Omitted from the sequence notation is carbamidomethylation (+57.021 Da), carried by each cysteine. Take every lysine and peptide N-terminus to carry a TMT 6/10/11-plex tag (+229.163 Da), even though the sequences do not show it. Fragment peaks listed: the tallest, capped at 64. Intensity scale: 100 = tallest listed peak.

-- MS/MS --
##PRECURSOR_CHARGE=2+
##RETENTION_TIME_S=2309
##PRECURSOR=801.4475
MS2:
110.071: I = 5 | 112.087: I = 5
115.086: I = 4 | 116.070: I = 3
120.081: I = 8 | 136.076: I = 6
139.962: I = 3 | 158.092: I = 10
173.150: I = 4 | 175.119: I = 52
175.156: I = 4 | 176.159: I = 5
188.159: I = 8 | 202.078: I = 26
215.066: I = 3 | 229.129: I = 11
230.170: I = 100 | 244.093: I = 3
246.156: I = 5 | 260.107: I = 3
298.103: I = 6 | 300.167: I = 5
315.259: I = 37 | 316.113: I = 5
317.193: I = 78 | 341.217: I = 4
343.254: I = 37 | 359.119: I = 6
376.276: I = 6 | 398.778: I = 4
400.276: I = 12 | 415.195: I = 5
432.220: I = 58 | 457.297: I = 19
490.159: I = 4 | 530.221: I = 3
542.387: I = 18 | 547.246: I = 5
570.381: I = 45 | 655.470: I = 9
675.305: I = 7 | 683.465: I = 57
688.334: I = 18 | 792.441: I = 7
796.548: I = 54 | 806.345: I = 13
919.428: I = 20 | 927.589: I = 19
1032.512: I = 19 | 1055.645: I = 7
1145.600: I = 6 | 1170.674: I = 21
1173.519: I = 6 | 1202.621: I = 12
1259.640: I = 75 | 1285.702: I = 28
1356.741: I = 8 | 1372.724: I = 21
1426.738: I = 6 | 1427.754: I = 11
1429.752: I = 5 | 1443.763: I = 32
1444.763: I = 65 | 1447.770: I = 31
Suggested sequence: IGGLILMQDDAAR, 0.99
Mods: only the fixed ones | Molecular formula: C66[13C]4H121N18[15N]O21S | Mass error: -0.3 ppm | Residues whose order the peaks leave open: none
Fragment matches: 112.087 imm. R-NH3, 158.092 y1-NH3, 175.119 y1, 229.129 y2-NH3, 230.170 tag ion, 244.093 int(QD), 246.156 y2, 260.107 int(MQ), 300.167 y3-NH3, 315.259 a1, 317.193 y3, 341.217 int(GGLI), 343.254 b1, 359.119 int(QDD), 400.276 b2, 415.195 y4-NH3, 432.220 y4, 457.297 b3, 490.159 int(MQDD), 530.221 y5-NH3, 542.387 a4, 547.246 y5, 570.381 b4, 655.470 a5, 675.305 y6, 683.465 b5, 792.441 p-H2O(2+), 796.548 b6, 806.345 y7, 919.428 y8, 927.589 b7, 1032.512 y9, 1055.645 b8, 1145.600 y10, 1170.674 b9, 1202.621 y11, 1259.640 y12, 1285.702 b10, 1356.741 b11

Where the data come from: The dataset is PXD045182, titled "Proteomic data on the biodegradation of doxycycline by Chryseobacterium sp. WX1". Organism: Chryseobacterium sp. P567. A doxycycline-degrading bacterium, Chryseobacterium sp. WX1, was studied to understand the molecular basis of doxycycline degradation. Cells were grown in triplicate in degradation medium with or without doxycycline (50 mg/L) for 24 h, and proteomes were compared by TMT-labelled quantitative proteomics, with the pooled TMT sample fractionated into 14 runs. Peptides were generated by digestion with trypsin. Instrument and fragmentation method: Orbitrap Exploris 480, HCD.